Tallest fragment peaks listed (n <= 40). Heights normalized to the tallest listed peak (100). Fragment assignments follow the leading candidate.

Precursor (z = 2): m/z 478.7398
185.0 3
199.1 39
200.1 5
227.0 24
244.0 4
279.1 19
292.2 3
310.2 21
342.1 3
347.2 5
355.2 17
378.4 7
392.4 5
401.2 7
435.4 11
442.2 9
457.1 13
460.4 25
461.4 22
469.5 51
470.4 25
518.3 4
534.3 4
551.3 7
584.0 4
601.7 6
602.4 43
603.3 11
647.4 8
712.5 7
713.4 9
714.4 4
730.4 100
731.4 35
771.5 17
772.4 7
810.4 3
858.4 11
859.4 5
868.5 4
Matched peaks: y2+ = 310.2, y4+ = 602.4, y5+ = 730.4, b2+ = 227.0, b3+ = 355.2, b4+ = 518.3, b5+ = 647.4, b6+ = 810.4, y2-H2O+ = 292.2, y5-NH3+ = 713.4, a2+ = 199.1, p-H2O++ = 469.5, y4+ M+1 = 603.3, y5-NH3+ M+1 = 714.4, y5+ M+1 = 731.4
ID: [Delta:H(2)C(2)]-SLQYEYK (0.70) or something unlisted (0.30)
Neutral mass: 955.465 Da

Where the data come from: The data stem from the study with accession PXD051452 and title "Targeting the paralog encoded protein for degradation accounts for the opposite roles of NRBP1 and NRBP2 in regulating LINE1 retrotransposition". The specimen is from Homo sapiens. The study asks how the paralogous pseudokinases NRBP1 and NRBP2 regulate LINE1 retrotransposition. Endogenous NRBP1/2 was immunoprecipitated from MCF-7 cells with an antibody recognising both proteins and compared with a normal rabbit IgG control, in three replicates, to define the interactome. Experimental condition: strain: MCF-7; material: cells; extract: immunoprecipitate, in-gel trypsin digest. Peptides were produced with trypsin as the protease. Fragment masses are of low resolution, good to about 0.5 m/z.